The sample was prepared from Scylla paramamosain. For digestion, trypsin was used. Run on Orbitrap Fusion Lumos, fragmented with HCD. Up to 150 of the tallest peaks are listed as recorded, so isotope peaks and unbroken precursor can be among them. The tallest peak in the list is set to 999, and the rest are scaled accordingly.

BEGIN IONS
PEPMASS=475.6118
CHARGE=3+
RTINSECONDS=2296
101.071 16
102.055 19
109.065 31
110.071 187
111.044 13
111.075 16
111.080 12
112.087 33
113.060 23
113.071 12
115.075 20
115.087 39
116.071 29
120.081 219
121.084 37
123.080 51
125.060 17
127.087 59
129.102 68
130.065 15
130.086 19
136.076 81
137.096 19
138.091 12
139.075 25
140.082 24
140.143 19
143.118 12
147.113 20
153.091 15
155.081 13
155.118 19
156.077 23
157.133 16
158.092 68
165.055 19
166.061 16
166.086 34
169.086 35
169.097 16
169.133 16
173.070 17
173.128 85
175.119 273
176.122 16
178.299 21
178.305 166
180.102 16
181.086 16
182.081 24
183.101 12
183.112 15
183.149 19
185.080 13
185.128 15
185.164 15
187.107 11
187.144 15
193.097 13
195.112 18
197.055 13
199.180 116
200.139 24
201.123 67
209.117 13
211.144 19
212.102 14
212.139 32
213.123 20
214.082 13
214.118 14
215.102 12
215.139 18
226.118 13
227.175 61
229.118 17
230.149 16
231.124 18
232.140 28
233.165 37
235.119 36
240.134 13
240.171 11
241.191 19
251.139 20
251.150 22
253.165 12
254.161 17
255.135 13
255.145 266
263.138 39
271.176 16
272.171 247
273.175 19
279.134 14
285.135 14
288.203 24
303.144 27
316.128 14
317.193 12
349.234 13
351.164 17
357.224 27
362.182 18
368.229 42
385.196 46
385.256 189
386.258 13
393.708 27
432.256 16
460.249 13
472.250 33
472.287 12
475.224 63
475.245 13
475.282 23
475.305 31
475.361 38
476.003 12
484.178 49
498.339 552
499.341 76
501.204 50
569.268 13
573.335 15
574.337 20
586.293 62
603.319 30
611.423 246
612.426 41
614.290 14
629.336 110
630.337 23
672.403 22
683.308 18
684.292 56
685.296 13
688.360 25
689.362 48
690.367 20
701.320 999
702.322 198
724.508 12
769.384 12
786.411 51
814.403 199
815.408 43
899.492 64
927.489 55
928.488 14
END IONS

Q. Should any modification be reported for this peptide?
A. None.

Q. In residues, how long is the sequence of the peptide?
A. A total of 12 residues.

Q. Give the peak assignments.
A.
| m/z | ion |
|---|---|
| 112.087 | Imm-R-17 |
| 158.092 | y1-17 |
| 173.128 | a2 |
| 175.119 | y1 |
| 176.122 | y1 isotope |
| 183.112 | b2-18 |
| 183.149 | internal LP-28 |
| 199.180 | internal LI-28 |
| 201.123 | b2 |
| 211.144 | internal LP |
| 227.175 | internal LI |
| 229.118 | internal DL |
| 254.161 | y2-18 |
| 255.145 | y2-17 |
| 272.171 | y2 |
| 273.175 | y2 isotope |
| 285.135 | b5-17(2+) |
| 351.164 | b6(2+) |
| 357.224 | b3 |
| 368.229 | y3-17 |
| 385.256 | y3 |
| 386.258 | y3 isotope |
| 472.250 | b4 |
| 498.339 | y4 |
| 499.341 | y4 isotope |
| 501.204 | internal RDND |
| 569.268 | b5-17 |
| 586.293 | b5 |
| 611.423 | y5 |
| 612.426 | y5 isotope |
| 683.308 | b6-18 |
| 684.292 | b6-17 |
| 685.296 | b6-17 isotope |
| 701.320 | b6 |
| 702.322 | b6 isotope |
| 724.508 | y6 |
| 786.411 | a7 |
| 814.403 | b7 |
| 815.408 | b7 isotope |
| 899.492 | a8 |
| 927.489 | b8 |
| 928.488 | b8 isotope |

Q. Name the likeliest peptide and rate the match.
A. SLRDNDLIILPR (very strong, 99%)

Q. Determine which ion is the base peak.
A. m/z 701.320 = b6; the first 6 residues (SLRDND), charge 1+.

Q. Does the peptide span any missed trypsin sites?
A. 1 found, after R3.

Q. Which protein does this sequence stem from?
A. Disease resistance R13L4/SHOC-2-like LRR domain-containing protein (O3P69_011113, A0AAW0SU11), residues 164 to 175.